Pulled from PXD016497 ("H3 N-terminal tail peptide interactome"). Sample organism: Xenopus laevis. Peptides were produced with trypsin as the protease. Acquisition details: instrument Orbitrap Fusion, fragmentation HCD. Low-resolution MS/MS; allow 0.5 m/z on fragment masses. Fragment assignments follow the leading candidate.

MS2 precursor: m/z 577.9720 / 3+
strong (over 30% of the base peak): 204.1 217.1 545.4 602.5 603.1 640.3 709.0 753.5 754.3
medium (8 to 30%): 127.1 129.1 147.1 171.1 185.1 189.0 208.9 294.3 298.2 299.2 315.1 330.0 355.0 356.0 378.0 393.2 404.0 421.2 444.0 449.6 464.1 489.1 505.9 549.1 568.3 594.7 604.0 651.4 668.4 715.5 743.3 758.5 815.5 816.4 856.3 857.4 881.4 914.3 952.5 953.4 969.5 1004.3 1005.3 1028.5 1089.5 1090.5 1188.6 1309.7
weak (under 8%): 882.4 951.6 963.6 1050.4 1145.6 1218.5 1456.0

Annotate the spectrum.
753.5,y7
545.4,y10^2
217.1,b2
709.0,y13^2
754.3,y7+i
640.3,y6
204.1,y2
758.5,y14^2
952.5,y9
816.4,y15^2
651.4,y12^2
189.0,a2
129.1,y1-18
1089.5,y10
953.4,y9+i
147.1,y1
594.7,y11^2
881.4,y8
298.2,b3-18
1188.6,y11
315.1,y3-18
882.4,y8+i

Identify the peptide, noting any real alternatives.
TDVDLVHAQIHVAEGK
P(correct): 0.99

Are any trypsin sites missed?
No missed cleavages.